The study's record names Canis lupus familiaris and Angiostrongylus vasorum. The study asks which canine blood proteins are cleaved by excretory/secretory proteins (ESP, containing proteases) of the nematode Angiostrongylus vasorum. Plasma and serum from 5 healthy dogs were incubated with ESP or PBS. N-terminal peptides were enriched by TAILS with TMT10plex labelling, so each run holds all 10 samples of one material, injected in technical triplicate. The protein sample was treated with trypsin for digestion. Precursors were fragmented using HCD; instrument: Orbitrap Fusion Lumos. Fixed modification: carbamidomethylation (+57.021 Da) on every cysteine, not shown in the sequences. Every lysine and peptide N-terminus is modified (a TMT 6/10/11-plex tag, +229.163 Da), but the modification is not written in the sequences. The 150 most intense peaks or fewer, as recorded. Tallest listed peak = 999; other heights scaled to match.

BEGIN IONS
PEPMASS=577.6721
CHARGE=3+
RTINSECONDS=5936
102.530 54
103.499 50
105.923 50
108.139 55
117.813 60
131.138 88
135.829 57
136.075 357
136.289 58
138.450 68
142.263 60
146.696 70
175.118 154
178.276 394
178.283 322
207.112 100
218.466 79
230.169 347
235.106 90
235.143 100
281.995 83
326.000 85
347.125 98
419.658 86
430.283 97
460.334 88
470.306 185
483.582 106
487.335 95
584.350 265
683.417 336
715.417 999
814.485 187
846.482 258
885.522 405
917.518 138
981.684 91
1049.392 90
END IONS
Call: LSLGDVAYVNPVVR
Conf.: 99%
Elemental formula: C76[13C]4H132N19[15N]O22; Monoisotopic mass: 1729.9930 Da; Error: +0.9 ppm; Neutral mass: 1729.994 Da
Ions assigned:
715.417,b5
885.522,b7
136.075,immonium Y
230.169,cleaved tag
683.417,y6
584.350,y5
846.482,y7
814.485,b6
470.306,y4
175.118,y1
917.518,y8
207.112,internal-AY-CO
430.283,b2
235.106,internal-AY
131.138,reporter